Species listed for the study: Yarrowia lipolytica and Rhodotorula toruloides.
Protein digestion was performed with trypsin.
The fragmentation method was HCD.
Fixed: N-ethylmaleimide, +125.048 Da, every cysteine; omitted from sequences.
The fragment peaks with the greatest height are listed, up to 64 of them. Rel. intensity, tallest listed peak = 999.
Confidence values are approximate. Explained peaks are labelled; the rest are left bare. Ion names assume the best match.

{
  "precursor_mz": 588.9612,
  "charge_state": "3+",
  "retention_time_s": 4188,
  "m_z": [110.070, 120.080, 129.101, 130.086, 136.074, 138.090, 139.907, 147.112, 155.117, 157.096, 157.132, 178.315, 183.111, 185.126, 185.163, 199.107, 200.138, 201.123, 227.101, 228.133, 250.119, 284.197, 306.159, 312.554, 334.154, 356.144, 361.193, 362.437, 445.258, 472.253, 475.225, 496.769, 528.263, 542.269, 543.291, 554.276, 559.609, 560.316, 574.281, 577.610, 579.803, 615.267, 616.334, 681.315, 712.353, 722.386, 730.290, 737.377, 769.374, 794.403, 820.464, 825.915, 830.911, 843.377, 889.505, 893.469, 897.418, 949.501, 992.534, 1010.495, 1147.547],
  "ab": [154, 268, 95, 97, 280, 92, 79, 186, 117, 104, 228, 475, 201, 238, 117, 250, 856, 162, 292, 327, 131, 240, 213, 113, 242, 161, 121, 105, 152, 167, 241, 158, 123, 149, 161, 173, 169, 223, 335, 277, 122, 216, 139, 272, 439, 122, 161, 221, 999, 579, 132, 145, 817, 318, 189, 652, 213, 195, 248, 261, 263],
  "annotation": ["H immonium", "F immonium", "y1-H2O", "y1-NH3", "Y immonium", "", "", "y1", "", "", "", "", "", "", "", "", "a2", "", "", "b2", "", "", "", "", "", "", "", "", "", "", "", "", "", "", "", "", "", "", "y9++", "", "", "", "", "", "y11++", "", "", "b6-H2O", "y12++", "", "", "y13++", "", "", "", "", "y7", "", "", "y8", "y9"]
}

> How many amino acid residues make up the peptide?
The peptide is 14 residues long.

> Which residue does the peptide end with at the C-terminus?
Lysine (K)

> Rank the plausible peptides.
NLNYLHLDFNM[Oxidation]NLK (0.99)